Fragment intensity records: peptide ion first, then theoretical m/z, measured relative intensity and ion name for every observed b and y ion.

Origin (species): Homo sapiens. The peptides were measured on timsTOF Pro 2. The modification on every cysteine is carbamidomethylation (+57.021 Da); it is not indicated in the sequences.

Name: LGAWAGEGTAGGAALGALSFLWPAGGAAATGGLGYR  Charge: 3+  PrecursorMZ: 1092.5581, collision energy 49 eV
283.158 / 450 <y5++>
395.204 / 676 <y3>
433.230 / 793 <y9++>
499.266 / 721 <b5>
556.288 / 270 <b6>
609.815 / 721 <y14++>
622.331 / 640 <y6>
685.330 / 802 <b7>
702.855 / 666 <y15++>
723.378 / 324 <y7>
742.352 / 820 <b8>
794.416 / 748 <y8>
832.931 / 721 <y17++>
843.400 / 1000 <b9>
865.453 / 486 <y9>
914.437 / 694 <b10>
936.490 / 630 <y10>
971.458 / 766 <b11>
993.511 / 622 <y11>
1028.480 / 703 <b12>
1050.533 / 820 <y12>
1099.517 / 459 <b13>
1121.570 / 288 <y13>
1170.554 / 550 <b14>
1218.623 / 324 <y14>
1283.638 / 180 <b15>
1340.659 / 270 <b16>
1404.702 / 568 <y15>
1411.696 / 306 <b17>
1524.781 / 630 <b18>
1664.854 / 81 <y17>

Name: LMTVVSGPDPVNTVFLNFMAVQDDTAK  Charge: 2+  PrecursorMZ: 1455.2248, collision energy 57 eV
245.132 / 610 <b2>
631.348 / 410 <b6>
677.310 / 360 <y6>
900.450 / 1000 <b9>
1239.567 / 430 <y11>
1352.651 / 240 <y12>

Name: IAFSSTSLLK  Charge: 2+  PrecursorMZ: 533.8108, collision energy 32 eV
373.281 / 119 <y3>
419.229 / 119 <b4>
460.313 / 68 <y4>
561.361 / 125 <y5>
648.393 / 132 <y6>
694.341 / 108 <b7>
735.425 / 353 <y7>
882.493 / 1000 <y8>
953.530 / 268 <y9>

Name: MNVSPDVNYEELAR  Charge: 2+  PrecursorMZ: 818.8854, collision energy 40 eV
246.091 / 569 <b2>
345.159 / 576 <b3>
432.191 / 535 <b4>
617.325 / 1000 <y5>
743.339 / 639 <b7>
857.382 / 396 <b8>
894.432 / 312 <y7>
993.500 / 278 <y8>
1205.580 / 569 <y10>
1292.612 / 257 <y11>
1391.680 / 201 <y12>
1505.723 / 556 <y13>